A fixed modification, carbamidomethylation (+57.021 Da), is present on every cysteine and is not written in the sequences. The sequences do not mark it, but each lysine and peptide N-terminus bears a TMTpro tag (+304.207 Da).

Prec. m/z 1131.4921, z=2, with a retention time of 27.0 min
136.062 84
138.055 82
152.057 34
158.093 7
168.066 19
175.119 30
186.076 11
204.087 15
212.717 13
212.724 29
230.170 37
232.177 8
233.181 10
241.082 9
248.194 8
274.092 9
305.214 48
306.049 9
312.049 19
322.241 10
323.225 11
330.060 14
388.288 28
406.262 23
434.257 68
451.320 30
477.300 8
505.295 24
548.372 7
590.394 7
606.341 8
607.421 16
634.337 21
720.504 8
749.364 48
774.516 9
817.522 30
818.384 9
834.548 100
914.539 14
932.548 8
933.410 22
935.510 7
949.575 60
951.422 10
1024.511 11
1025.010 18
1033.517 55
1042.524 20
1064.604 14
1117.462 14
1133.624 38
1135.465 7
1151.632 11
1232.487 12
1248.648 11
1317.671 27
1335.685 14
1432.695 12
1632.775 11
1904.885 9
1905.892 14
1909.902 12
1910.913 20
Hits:
  EAEDS[+79.9663]DS[+79.9663]DDNIKR: secure
Chemical formula: C73[13C]14H144N20[15N]4O41P2
Monoisotopic mass: 2260.9747 Da
Mass error: -2.2 ppm
Explained intensity: 43%
Backbone bonds with an ion: 10 of 12
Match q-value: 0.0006
Protein match: Protein IWS1 homolog (Iws1, Q8C1D8)
Position in protein: 454-466
Precursor neutral mass: 2260.970 Da
Residues the ladder does not order: S5-S7
Peak assignments: y1 = 175.119, y2 = 607.421, y3 = 720.504, y4 = 834.548, y5 = 949.575, y6 = 1064.604, b1 = 434.257, b2 = 505.295, b3 = 634.337, b4 = 749.364, y1-17 = 158.093, y2-17 = 590.394, y4-17 = 817.522, y5-17 = 932.548, y7-98 = 1133.624, y8-98 = 1248.648, b5-98 = 818.384, b6-98 = 933.410, a1 = 406.262, a2 = 477.300, a3 = 606.341, intact tag = 305.214

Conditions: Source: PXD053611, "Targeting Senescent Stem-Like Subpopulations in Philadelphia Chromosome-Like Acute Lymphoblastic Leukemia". Taxon: Mus musculus. Experimental condition: run type: fraction series; material: leukemia cells from xenograft; health: CRLF2-rearranged Ph-like B-cell acute lymphoblastic leukemia; treatment: ruxolitinib in vivo; extract: TiO2 phosphopeptide enrichment; mixed channels: ruxolitinib 0, 3, 7, 28, 56 days in two xenograft models; fraction: 6. Digestion of the proteins employed trypsin. Fragment spectra were generated by HCD and measured on Q Exactive HF.